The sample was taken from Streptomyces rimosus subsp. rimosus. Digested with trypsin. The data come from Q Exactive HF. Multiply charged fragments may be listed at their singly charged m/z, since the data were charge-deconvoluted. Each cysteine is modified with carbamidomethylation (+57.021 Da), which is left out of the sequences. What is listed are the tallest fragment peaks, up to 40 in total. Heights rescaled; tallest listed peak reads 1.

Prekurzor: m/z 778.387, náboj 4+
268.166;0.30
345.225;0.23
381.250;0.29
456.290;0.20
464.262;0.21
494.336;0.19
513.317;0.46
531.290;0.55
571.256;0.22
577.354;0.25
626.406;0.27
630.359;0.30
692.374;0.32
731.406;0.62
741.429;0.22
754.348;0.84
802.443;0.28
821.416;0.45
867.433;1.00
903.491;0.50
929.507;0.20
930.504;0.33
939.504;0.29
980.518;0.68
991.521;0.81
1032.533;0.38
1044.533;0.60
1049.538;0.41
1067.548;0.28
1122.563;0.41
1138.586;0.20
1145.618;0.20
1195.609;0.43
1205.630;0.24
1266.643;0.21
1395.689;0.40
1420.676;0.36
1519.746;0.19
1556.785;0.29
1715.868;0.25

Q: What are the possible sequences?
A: RPEQAGDLLSAGAEPVVCDLETATVADVAR
Certainty: probable, 90%

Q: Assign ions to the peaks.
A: 345.225 y3+, 531.290 y5+, 571.256 int(PVVCD), 630.359 y6+, 731.406 y7+, 754.348 b7+, 802.443 y8+, 867.433 b8+, 903.491 y9+, 980.518 b9+, 1032.533 y10+, 1049.538 b10-H2O+, 1067.548 b10+, 1122.563 y22++, 1138.586 b11+, 1145.618 y11+, 1195.609 b12+, 1266.643 b13+, 1395.689 b14+, 1420.676 y13+, 1519.746 y14+, 1715.868 y16+